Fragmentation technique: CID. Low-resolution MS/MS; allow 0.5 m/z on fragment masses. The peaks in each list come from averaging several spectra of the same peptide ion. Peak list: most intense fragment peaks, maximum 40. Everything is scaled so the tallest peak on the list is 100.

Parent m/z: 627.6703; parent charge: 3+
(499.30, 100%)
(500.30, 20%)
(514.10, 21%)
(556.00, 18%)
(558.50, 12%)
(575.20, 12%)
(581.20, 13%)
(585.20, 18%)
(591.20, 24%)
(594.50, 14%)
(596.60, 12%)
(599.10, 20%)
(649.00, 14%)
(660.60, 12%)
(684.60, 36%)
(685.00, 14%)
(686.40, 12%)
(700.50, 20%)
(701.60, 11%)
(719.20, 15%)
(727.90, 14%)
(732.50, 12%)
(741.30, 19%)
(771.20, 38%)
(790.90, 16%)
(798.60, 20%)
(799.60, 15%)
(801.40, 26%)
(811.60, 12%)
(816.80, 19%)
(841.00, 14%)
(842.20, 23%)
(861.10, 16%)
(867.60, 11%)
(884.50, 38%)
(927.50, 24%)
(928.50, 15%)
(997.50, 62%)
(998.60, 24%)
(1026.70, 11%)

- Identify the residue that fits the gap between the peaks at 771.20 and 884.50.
  The step is 113.30; leucine or isoleucine (L/I) has residue mass 113.08 and matches it.

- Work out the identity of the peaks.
  y9(2+)	499.30
b5	514.10
y10(2+)	556.00
y5	558.50
b6	585.20
y11(2+)	591.20
y12(2+)	649.00
y13(2+)	684.60
y6	686.40
b8	771.20
y15(2+)	798.60
y7	801.40
b16(2+)	811.60
b9	884.50
y9	997.50
y9 iso1	998.60

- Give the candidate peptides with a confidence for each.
  GDIDIADALPVDQLNALK - 99%